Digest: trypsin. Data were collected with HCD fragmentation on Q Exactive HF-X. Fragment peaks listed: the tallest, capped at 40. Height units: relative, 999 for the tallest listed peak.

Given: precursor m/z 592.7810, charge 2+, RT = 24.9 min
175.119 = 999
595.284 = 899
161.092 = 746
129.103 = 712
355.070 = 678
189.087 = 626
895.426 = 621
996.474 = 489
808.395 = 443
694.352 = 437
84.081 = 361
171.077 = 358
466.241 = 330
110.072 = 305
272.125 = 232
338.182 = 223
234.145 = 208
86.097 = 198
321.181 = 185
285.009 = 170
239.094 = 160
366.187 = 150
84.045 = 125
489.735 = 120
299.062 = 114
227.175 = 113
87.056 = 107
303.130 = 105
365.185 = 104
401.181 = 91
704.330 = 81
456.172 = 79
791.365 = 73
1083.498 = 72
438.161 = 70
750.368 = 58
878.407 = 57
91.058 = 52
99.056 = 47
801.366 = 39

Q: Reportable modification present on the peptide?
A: None to report.

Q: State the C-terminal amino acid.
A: It is arginine (R).

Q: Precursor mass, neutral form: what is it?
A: 1183.547 Da, from (m/z − 1.00728) × 2.

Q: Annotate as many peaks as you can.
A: 175.119: y1, 338.182: y2, 466.241: y3, 595.284: y4, 694.352: y5, 808.395: y6, 895.426: y7, 996.474: y8, 1083.498: y9, 189.087: b2, 791.365: y6-NH3, 878.407: y7-NH3, 489.735: y8-H2O++, 171.077: b2-H2O, 272.125: b3-H2O, 161.092: a2, 303.130: internal TSN, 84.045: imm(E-H2O), 87.056: imm(N)

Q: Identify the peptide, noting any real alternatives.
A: TSTSNVEQYR - confident, 99%

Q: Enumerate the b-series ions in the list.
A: b2.

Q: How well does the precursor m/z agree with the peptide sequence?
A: The calculated m/z comes out at 592.7807, for an error of +0.4 ppm.

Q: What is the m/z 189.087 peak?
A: m/z 189.087 represents b2, namely the first 2 residues (TS), charge 1+.